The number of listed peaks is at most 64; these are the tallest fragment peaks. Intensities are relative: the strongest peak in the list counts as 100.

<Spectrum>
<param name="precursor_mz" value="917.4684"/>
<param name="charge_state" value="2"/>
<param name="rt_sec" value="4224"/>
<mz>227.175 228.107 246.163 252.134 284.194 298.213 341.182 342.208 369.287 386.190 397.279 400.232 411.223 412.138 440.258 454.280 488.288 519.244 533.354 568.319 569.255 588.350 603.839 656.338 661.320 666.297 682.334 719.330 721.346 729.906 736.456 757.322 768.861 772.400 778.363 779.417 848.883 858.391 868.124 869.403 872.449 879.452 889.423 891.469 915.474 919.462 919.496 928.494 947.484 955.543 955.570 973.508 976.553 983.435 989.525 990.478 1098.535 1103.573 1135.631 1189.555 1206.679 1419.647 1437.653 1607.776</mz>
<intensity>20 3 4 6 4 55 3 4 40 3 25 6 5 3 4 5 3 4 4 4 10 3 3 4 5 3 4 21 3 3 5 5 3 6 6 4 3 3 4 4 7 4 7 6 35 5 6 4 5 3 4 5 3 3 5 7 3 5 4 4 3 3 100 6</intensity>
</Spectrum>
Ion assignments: y5 569.255, y6 682.334, y8 983.435, y12 1437.653, y12^2 719.330, y13^2 768.861, y14 1607.776, b2 227.175, b3 298.213, b4 397.279, b7 736.456, y12-H2O 1419.647, a4 369.287, internal LAV 284.194
ID: LLAVPELDDWIYSDGK
How sure: probable
Mods: none | Formula: C85H128N18O27 | Precursor mass error: +1.4 ppm | Share of listed intensity explained: 55%
Likely interfering peptide: APIEPIASVSVAAPTAAVLTVEAAAGDEK (3+, m/z 916.83): b4 411.223, y9 889.423, y10 990.478, b12 1135.631

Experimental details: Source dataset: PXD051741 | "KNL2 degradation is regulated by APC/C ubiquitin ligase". Sample: Arabidopsis thaliana. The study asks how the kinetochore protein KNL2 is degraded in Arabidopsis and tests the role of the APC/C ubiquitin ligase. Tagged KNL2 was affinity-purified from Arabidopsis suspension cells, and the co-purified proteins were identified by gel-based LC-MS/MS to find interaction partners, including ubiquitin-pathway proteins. Sample details: extract: IgG bead affinity purification, in-gel tryptic digest. The digest was prepared with trypsin. Analysis was carried out on maXis.